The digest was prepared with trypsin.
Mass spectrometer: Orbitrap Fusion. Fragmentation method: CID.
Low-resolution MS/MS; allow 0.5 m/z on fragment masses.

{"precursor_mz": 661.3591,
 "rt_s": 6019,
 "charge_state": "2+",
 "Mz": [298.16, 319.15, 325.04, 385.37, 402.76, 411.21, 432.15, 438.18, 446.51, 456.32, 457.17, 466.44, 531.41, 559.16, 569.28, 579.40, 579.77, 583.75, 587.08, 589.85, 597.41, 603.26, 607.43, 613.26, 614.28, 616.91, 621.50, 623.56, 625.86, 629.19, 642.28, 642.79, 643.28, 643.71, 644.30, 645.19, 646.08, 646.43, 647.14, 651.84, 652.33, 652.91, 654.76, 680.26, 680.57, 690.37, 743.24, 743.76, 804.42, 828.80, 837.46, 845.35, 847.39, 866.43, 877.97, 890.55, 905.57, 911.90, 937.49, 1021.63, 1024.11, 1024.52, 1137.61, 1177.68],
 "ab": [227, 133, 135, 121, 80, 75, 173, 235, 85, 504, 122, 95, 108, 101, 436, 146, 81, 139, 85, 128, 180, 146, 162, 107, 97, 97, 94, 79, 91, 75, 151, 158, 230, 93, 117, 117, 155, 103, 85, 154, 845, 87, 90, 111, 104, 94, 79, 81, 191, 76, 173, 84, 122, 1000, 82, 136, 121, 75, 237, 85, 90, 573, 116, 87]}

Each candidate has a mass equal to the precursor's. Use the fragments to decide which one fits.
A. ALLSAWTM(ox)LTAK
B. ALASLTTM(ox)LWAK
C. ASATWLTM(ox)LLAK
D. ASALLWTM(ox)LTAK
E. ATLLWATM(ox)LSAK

The peptide is ALLSAWTM(ox)LTAK (A).

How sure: 99%
Explained peaks: 866.43 (y7); 652.33 (p-H2O(2+)); 1024.52 (y9); 456.32 (b5); 569.28 (y10(2+)); 937.49 (y8); 438.18 (b5-H2O); 298.16 (b3); 432.15 (y4); 642.28 (b6); 579.40 (y5); 890.55 (b8); 319.15 (y3); 457.17 (b5 iso1); 385.37 (b4); 1137.61 (y10); 680.26 (y6); 625.86 (y11(2+)); 743.24 (b7)